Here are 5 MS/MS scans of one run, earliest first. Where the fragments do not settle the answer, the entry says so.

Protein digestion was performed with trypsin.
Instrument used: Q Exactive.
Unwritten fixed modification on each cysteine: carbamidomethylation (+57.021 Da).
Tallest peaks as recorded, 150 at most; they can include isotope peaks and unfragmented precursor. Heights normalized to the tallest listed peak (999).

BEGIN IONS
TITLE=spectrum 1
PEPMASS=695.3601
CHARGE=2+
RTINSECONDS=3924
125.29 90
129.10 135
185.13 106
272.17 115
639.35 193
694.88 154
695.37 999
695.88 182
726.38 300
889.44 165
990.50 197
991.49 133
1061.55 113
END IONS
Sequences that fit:
  ALGSATYSPANPAR(+14.02) (very weak)
Peak labels: 639.35 -> y6+; 726.38 -> y7+; 889.44 -> y8+; 990.50 -> y9+; 185.13 -> b2+

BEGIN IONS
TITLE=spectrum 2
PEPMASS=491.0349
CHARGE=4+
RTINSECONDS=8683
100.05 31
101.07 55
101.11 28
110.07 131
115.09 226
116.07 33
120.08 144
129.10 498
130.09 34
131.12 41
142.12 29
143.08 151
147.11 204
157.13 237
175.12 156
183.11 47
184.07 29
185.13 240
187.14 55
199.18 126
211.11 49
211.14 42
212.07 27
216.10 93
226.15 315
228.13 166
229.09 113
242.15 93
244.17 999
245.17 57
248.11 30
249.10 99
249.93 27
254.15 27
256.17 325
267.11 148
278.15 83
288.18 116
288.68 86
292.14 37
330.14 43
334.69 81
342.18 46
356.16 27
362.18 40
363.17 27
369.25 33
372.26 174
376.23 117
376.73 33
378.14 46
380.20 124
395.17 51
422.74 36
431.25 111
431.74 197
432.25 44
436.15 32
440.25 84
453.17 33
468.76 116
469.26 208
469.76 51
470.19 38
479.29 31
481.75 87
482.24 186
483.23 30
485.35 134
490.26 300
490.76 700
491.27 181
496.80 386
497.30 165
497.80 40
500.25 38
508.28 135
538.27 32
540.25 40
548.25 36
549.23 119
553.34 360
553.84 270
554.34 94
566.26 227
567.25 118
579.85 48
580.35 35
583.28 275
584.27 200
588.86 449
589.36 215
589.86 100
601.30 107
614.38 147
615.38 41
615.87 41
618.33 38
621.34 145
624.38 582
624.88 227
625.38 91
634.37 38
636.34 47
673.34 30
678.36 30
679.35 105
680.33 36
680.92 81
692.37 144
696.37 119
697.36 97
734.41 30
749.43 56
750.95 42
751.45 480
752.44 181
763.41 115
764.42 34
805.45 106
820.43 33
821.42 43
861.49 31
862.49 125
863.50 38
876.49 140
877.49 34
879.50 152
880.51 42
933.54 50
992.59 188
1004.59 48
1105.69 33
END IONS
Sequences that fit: unidentified

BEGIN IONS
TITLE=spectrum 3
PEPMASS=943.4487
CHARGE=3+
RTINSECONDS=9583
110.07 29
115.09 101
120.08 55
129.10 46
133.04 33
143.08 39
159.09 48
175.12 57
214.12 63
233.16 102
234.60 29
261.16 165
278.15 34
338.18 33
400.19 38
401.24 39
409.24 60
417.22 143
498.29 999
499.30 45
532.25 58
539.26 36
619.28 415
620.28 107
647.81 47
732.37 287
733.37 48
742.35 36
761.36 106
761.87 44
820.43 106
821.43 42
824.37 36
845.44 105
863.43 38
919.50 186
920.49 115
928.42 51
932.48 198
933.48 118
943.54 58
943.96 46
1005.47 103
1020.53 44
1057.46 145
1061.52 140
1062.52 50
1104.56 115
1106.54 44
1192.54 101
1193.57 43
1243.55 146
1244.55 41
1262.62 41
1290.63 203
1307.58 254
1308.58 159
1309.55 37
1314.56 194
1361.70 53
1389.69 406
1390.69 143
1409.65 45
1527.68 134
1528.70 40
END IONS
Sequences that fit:
  (+43.01)-VASTHPLAVTNCNIDMESLISDQNR (moderate)
Peak labels: 175.12 -> y1+; 417.22 -> y3+; 532.25 -> y4+; 619.28 -> y5+; 732.37 -> y6+; 845.44 -> y7+; 932.48 -> y8+; 1061.52 -> y9+; 1192.54 -> y10+; 1307.58 -> y11+; 143.08 -> b1+; 214.12 -> b2+; 539.26 -> b5+; 820.43 -> b8+; 919.50 -> b9+; 1020.53 -> b10+; 647.81 -> b12++; 761.36 -> b14++; 400.19 -> y3-NH3+; 115.09 -> a1+; 401.24 -> int SLIS; 110.07 -> immonium H; 620.28 -> y5+ isotope; 733.37 -> y6+ isotope; 761.87 -> b14++ isotope; 821.43 -> b8+ isotope; 1062.52 -> y9+ isotope; 1308.58 -> y11+ isotope

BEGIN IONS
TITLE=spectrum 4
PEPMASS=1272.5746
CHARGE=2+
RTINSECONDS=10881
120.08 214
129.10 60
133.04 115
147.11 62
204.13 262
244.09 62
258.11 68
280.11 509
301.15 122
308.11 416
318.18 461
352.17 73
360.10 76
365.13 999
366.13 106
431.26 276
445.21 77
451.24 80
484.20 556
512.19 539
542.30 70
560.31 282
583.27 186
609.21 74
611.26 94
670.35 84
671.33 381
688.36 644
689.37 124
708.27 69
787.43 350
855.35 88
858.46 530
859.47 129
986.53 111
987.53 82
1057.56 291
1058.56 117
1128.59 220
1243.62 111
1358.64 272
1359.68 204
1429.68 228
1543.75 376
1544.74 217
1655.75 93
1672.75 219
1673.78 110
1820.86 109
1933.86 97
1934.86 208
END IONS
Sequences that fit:
  CFGFVN(+0.98)FESPDDAAQAVQELNGK (strong)
Peak labels: 147.11 -> y1+; 204.13 -> y2+; 318.18 -> y3+; 431.26 -> y4+; 560.31 -> y5+; 688.36 -> y6+; 787.43 -> y7+; 858.46 -> y8+; 986.53 -> y9+; 1057.56 -> y10+; 1128.59 -> y11+; 1243.62 -> y12+; 1358.64 -> y13+; 1933.86 -> y18+; 308.11 -> b2+; 365.13 -> b3+; 512.19 -> b4+; 611.26 -> b5+; 129.10 -> y1-H2O+; 301.15 -> y3-NH3+; 542.30 -> y5-H2O+; 670.35 -> y6-H2O+; 671.33 -> y6-NH3+; 708.27 -> b6-H2O+; 855.35 -> b7-H2O+; 133.04 -> a1+; 280.11 -> a2+; 484.20 -> a4+; 258.11 -> int QE; 352.17 -> int FGF; 120.08 -> immonium F; 366.13 -> b3+ isotope; 689.37 -> y6+ isotope; 859.47 -> y8+ isotope; 987.53 -> y9+ isotope; 1058.56 -> y10+ isotope; 1934.86 -> y18+ isotope

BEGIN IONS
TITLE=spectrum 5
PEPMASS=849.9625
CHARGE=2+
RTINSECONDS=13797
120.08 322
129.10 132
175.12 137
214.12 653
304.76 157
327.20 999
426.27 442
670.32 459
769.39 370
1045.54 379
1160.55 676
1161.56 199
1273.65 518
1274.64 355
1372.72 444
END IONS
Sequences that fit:
  (+43.01)-GLIVLDYLVAHGTER (strong)
Peak labels: 175.12 -> y1+; 670.32 -> y6+; 769.39 -> y7+; 1045.54 -> y9+; 1160.55 -> y10+; 1273.65 -> y11+; 1372.72 -> y12+; 214.12 -> b2+; 327.20 -> b3+; 426.27 -> b4+; 1274.64 -> y11+ isotope